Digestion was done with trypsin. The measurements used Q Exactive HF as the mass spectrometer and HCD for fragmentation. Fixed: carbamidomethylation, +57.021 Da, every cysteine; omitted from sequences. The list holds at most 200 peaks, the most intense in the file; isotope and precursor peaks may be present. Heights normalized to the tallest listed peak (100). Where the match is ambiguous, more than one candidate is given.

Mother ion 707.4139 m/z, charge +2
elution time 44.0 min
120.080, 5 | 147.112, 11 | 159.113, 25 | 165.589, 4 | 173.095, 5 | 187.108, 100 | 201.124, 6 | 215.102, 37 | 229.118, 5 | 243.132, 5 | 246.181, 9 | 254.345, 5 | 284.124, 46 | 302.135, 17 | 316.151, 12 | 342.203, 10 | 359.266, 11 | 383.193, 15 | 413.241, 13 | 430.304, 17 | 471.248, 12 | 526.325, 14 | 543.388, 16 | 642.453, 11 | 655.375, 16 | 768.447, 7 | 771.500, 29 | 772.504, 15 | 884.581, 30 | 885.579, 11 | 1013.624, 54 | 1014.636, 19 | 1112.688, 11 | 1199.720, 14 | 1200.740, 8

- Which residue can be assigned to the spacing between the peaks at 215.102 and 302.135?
  The spacing comes out at 87.033. That corresponds to serine (S), residue mass 87.032.

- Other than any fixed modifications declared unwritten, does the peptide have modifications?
  No reportable modification.

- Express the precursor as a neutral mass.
  Evaluating 2 × (m/z − 1.00728) gives 1412.813 Da.

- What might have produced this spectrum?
  DVSVEIEVIALVK
Conf.: very high
Also possible: -

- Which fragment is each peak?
  a2: 187.108
y9: 1013.624
b3-H2O: 284.124
b2: 215.102
y8: 884.581
y7: 771.500
b3: 302.135
y4: 430.304
y5: 543.388
b4-H2O: 383.193
y7 isotope: 772.504
y11: 1199.720
int(EVIA): 413.241
int(VEIE): 471.248
int(SVE): 316.151
y1: 147.112
y6: 642.453
y10: 1112.688
y8 isotope: 885.579
y3: 359.266
int(VEI): 342.203
y2: 246.181
int(VE-CO): 201.124
int(VE): 229.118
int(EI): 243.132